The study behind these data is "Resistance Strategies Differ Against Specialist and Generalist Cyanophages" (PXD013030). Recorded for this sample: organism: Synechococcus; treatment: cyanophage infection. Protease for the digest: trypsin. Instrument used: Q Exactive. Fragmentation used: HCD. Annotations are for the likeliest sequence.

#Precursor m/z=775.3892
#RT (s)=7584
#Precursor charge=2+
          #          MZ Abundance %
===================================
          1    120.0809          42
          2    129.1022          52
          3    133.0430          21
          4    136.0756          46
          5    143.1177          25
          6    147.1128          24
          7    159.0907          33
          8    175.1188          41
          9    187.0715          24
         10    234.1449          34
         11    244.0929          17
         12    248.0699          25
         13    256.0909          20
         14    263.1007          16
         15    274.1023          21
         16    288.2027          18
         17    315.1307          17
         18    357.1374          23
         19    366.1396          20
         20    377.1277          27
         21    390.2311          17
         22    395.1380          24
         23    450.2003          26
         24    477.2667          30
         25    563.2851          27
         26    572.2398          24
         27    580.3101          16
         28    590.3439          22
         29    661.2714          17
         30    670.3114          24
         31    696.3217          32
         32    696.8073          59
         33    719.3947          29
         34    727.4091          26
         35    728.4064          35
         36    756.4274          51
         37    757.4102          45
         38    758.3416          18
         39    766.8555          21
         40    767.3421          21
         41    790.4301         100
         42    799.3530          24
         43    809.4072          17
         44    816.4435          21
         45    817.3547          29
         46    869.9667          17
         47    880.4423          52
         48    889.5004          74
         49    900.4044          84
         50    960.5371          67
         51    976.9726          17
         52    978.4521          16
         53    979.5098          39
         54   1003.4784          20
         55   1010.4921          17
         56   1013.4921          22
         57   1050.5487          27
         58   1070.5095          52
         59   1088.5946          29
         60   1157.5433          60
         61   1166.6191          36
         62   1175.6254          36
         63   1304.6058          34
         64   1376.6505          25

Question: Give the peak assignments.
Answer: y1 +K at 147.1128, y2 +S at 234.1449, y4 +GV at 390.2311, y5 +S at 477.2667, y7 +EL at 719.3947, y8 +A at 790.4301, y9 +V at 889.5004, y10 +A at 960.5371, y11 +Q at 1088.5946, y12 +S at 1175.6254, b2 +AD at 187.0715, b3 +S at 274.1023, y1-H2O at 129.1022, b3-H2O at 256.0909, b4-H2O at 357.1374

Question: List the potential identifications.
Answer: ADSTSQAVAELSGVSK, 99%